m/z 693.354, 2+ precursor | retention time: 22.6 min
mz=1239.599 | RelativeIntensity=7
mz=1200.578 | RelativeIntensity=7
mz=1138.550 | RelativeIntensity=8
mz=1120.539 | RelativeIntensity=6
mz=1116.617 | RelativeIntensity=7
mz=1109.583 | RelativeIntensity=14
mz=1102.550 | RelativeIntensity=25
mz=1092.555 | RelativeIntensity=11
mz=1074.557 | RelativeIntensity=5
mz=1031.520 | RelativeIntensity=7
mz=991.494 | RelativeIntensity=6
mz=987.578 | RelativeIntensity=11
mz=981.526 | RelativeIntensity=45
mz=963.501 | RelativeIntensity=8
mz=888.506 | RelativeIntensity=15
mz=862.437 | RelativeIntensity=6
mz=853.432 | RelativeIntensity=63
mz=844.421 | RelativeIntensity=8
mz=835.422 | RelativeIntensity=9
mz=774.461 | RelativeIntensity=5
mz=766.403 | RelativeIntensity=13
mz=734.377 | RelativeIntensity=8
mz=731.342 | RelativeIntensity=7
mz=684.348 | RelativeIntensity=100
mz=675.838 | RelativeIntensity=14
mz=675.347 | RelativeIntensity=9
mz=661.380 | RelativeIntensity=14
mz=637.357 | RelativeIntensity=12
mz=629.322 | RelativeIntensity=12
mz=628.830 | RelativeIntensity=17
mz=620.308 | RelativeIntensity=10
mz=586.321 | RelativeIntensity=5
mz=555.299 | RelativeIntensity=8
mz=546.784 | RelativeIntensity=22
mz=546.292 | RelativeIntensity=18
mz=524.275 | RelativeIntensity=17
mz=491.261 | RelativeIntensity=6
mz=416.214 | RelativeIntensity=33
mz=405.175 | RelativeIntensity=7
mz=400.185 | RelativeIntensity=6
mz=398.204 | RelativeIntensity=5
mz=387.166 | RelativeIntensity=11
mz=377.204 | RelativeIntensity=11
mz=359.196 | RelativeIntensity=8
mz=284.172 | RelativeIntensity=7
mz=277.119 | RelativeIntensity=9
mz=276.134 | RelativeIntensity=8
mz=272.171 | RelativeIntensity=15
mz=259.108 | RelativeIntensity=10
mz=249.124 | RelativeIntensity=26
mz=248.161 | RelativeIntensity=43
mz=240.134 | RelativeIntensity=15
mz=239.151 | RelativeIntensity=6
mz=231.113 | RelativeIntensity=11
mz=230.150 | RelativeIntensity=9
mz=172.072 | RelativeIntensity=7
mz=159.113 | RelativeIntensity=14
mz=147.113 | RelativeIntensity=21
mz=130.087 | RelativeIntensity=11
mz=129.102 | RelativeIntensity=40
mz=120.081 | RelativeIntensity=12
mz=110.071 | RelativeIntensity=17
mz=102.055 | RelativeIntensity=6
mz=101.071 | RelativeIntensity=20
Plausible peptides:
1. EFQKSELFETK, probability 0.99
Molecular formula: C63H96N14O21; Calculated monoisotopic mass: 1384.6874 Da; Share of listed intensity explained: 71%; Bond coverage: 10 of 10; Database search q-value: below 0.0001; Protein: UDP-N-acetylglucosamine 2-epimerase (non-hydrolyzing) (Celly_2629, F0R9V1); Species: Cellulophaga lytica; Order not fixed by the main ion series: none
Matched peaks:
mz=1239.599 | RelativeIntensity=7 | ann=b10
mz=1200.578 | RelativeIntensity=7 | ann=?
mz=1138.550 | RelativeIntensity=8 | ann=b9
mz=1120.539 | RelativeIntensity=6 | ann=b9-H2O
mz=1116.617 | RelativeIntensity=7 | ann=?
mz=1109.583 | RelativeIntensity=14 | ann=y9
mz=1102.550 | RelativeIntensity=25 | ann=?
mz=1092.555 | RelativeIntensity=11 | ann=y9-NH3
mz=1074.557 | RelativeIntensity=5 | ann=?
mz=1031.520 | RelativeIntensity=7 | ann=?
mz=991.494 | RelativeIntensity=6 | ann=b8-H2O
mz=987.578 | RelativeIntensity=11 | ann=?
mz=981.526 | RelativeIntensity=45 | ann=y8
mz=963.501 | RelativeIntensity=8 | ann=y8-H2O
mz=888.506 | RelativeIntensity=15 | ann=?
mz=862.437 | RelativeIntensity=6 | ann=b7
mz=853.432 | RelativeIntensity=63 | ann=y7
mz=844.421 | RelativeIntensity=8 | ann=b7-H2O
mz=835.422 | RelativeIntensity=9 | ann=y7-H2O
mz=774.461 | RelativeIntensity=5 | ann=?
mz=766.403 | RelativeIntensity=13 | ann=y6
mz=734.377 | RelativeIntensity=8 | ann=?
mz=731.342 | RelativeIntensity=7 | ann=b6-H2O
mz=684.348 | RelativeIntensity=100 | ann=precursor-H2O(2+)
mz=675.838 | RelativeIntensity=14 | ann=?
mz=675.347 | RelativeIntensity=9 | ann=?
mz=661.380 | RelativeIntensity=14 | ann=?
mz=637.357 | RelativeIntensity=12 | ann=y5
mz=629.322 | RelativeIntensity=12 | ann=?
mz=628.830 | RelativeIntensity=17 | ann=y10(2+)
mz=620.308 | RelativeIntensity=10 | ann=b5
mz=586.321 | RelativeIntensity=5 | ann=?
mz=555.299 | RelativeIntensity=8 | ann=y9(2+)
mz=546.784 | RelativeIntensity=22 | ann=y9-NH3(2+)
mz=546.292 | RelativeIntensity=18 | ann=y9-H2O(2+)
mz=524.275 | RelativeIntensity=17 | ann=y4
mz=491.261 | RelativeIntensity=6 | ann=y8(2+)
mz=416.214 | RelativeIntensity=33 | ann=?
mz=405.175 | RelativeIntensity=7 | ann=b3
mz=400.185 | RelativeIntensity=6 | ann=?
mz=398.204 | RelativeIntensity=5 | ann=?
mz=387.166 | RelativeIntensity=11 | ann=b3-H2O
mz=377.204 | RelativeIntensity=11 | ann=y3
mz=359.196 | RelativeIntensity=8 | ann=y3-H2O
mz=284.172 | RelativeIntensity=7 | ann=?
mz=277.119 | RelativeIntensity=9 | ann=b2
mz=276.134 | RelativeIntensity=8 | ann=int. FQ
mz=272.171 | RelativeIntensity=15 | ann=?
mz=259.108 | RelativeIntensity=10 | ann=b2-H2O
mz=249.124 | RelativeIntensity=26 | ann=a2
mz=248.161 | RelativeIntensity=43 | ann=y2
mz=240.134 | RelativeIntensity=15 | ann=?
mz=239.151 | RelativeIntensity=6 | ann=?
mz=231.113 | RelativeIntensity=11 | ann=?
mz=230.150 | RelativeIntensity=9 | ann=y2-H2O
mz=172.072 | RelativeIntensity=7 | ann=?
mz=159.113 | RelativeIntensity=14 | ann=?
mz=147.113 | RelativeIntensity=21 | ann=y1
mz=130.087 | RelativeIntensity=11 | ann=y1-NH3
mz=129.102 | RelativeIntensity=40 | ann=y1-H2O
mz=120.081 | RelativeIntensity=12 | ann=immonium F
mz=110.071 | RelativeIntensity=17 | ann=?
mz=102.055 | RelativeIntensity=6 | ann=a1
mz=101.071 | RelativeIntensity=20 | ann=immonium Q

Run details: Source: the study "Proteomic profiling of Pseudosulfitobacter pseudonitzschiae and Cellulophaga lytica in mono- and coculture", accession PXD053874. Species listed for the study: Cellulophaga lytica and Pseudosulfitobacter pseudonitzschiae. Conditions of this sample: material: cells from agar colonies; medium: RMAR agar (1.2% agar). The protein sample was treated with trypsin for digestion. Acquired on Orbitrap Exploris 480 with HCD.